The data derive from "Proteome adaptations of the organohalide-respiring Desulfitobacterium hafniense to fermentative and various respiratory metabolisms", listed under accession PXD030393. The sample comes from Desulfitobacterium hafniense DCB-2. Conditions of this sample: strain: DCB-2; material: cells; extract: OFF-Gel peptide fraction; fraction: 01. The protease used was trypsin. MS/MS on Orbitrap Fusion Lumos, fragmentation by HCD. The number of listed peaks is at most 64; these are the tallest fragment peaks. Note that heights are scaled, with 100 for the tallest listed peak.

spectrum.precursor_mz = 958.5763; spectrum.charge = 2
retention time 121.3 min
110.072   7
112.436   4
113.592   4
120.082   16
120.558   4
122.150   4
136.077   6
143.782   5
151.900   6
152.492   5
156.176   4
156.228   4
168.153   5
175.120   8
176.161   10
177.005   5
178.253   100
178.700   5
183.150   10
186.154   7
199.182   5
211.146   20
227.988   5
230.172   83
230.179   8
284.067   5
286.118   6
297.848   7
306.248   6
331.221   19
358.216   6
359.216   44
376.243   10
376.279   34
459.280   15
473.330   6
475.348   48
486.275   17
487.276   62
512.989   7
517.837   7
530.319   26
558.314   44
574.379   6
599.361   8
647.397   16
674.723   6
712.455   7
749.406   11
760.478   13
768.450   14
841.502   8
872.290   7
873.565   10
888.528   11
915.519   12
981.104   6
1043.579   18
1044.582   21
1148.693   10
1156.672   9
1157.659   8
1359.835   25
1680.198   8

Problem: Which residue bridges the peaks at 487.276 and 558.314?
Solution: The spacing of 71.038 matches alanine (A), whose residue mass is 71.037.

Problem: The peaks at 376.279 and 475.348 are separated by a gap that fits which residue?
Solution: Difference 99.069, in line with valine (V) (residue mass 99.068).

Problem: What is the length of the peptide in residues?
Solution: Residue count: 13.

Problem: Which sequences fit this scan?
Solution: (tmt)-EQAPLFQLLGDVK(tmt)
Conf.: 0.99

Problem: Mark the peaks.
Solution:
cleaved tag 230.172
b2 487.276
y2 475.348
b1 359.216
b3 558.314
y1 376.279
a3 530.319
b7 13C 1044.582
int PL 211.146
a1 331.221
b7 1043.579
int PLFQ 486.275
Imm-F 120.082
y4 647.397
a2 459.280
b5 768.450
y5 760.478
b6 915.519
int PL-CO 183.150
y8 1148.693
y6 873.565
b8 1156.672
int PLFQL 599.361
int PLF 358.216

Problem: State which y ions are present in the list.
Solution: y1, y2, y4, y5, y6 and y8.

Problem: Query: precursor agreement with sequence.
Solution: Error +10.2 ppm vs. calculated m/z 958.5665.

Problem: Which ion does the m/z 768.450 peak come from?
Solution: m/z 768.450 corresponds to b5, i.e. the first 5 residues (EQAPL), charge 1+.

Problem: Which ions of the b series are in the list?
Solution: b1, b2, b3, b5, b6, b7 and b8.